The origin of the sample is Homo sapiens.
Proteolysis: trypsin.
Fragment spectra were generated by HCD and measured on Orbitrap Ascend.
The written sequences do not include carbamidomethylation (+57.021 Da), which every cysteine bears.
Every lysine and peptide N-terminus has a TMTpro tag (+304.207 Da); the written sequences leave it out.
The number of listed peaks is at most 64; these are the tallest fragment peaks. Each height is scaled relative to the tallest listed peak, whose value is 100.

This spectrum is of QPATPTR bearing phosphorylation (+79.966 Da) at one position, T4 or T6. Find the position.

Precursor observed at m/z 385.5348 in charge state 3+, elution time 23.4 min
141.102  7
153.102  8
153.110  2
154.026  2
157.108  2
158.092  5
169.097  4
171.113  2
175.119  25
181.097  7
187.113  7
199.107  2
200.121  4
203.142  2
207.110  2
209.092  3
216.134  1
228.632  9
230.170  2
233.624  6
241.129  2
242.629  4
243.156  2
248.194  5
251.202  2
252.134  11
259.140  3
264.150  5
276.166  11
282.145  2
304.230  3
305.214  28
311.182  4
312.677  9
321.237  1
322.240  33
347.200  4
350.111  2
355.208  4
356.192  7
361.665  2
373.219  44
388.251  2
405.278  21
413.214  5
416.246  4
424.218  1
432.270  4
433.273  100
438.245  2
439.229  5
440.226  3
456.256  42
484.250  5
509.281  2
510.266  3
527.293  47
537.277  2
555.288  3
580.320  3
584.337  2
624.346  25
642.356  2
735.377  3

With the modification on T4 there is a fit to y3++ at 187.113, y2+ at 276.166 and y3+ at 373.219; with it on T6 there is not. The site is T4, that is, QPAT[Phospho]PTR.

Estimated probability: 0.99
Peak labels: 141.102 is PA-CO internal | 157.108 is y1-H2O+ | 158.092 is y1-NH3+ | 169.097 is PA internal | 171.113 is PT-CO internal | 175.119 is y1+ | 181.097 is PT-H2O internal | 187.113 is y3++ | 199.107 is PT internal | 228.632 is y4-H3PO4++ | 259.140 is y2-NH3+ | 264.150 is y5-H3PO4++ | 276.166 is y2+ | 305.214 is tag ion | 312.677 is y6-H3PO4++ | 350.111 is PAT[Phospho] internal | 355.208 is y3-H2O+ | 356.192 is y3-NH3+ | 361.665 is y6++ | 373.219 is y3+ | 405.278 is a1+ | 433.273 is b1+ | 456.256 is y4-H3PO4+ | 527.293 is y5-H3PO4+ | 584.337 is b3-NH3+ | 624.346 is y6-H3PO4+